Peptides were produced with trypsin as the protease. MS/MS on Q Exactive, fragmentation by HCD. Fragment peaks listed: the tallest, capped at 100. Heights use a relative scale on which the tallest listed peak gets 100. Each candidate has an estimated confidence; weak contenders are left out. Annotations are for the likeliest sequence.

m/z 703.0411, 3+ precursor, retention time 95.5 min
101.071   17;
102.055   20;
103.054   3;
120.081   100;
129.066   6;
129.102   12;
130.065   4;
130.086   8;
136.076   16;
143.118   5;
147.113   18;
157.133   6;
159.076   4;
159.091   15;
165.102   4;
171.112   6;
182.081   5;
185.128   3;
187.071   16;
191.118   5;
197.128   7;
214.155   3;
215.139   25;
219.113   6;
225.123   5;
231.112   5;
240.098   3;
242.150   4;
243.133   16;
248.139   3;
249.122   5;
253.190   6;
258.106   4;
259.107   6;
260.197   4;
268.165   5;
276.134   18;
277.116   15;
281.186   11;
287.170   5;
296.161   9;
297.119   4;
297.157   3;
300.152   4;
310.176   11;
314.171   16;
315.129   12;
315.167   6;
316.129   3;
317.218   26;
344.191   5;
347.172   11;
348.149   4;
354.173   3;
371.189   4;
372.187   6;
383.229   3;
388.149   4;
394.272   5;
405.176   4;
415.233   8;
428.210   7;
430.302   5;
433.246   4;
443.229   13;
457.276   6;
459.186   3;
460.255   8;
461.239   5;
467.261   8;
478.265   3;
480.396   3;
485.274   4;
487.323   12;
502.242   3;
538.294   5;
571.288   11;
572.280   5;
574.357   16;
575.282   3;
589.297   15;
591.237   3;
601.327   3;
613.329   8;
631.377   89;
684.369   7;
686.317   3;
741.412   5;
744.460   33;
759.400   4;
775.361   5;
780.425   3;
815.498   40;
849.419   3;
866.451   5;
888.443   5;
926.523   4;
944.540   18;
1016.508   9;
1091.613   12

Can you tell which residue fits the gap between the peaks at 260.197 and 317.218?
The two peaks differ by 57.021; this matches glycine (G), residue mass 57.021.

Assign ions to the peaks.
101.071: imm Q | 102.055: a1 | 120.081: imm F | 129.102: y1-H2O | 130.086: y1-NH3 | 143.118: internal IG-CO | 147.113: y1 | 157.133: internal LA-CO | 159.076: internal GE-CO | 171.112: internal IG | 185.128: internal LA | 187.071: internal GE | 191.118: internal AF-CO | 214.155: internal QI-CO | 215.139: a2 | 219.113: internal AF | 225.123: b2-H2O | 240.098: internal EQ-H2O | 242.150: internal QI | 243.133: b2 | 248.139: internal FQ-CO | 249.122: internal FE-CO | 258.106: internal EQ | 259.107: internal FE-H2O | 260.197: y2 | 276.134: internal FQ | 277.116: internal FE | 296.161: b3-H2O | 297.119: internal GEQ-H2O | 300.152: internal IGE | 314.171: b3 | 315.129: internal GEQ | 315.167: internal LGSG | 317.218: y3 | 347.172: internal AFQ | 371.189: internal EALG | 405.176: internal EQF | 428.210: internal QIGE | 430.302: y4 | 433.246: a4 | 443.229: b4-H2O | 460.255: internal LAFQ | 461.239: b4 | 487.323: y5 | 571.288: b5-H2O | 574.357: y6 | 589.297: b5 | 601.327: y12-H2O^2 | 631.377: y7 | 684.369: b6-H2O | 744.460: y8 | 759.400: b7 | 815.498: y9 | 888.443: b8 | 926.523: y10-H2O | 944.540: y10 | 1016.508: b9 | 1091.613: y11

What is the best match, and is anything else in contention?
ELAFQIGEQFEALGSGIGIK
Reliability: 99%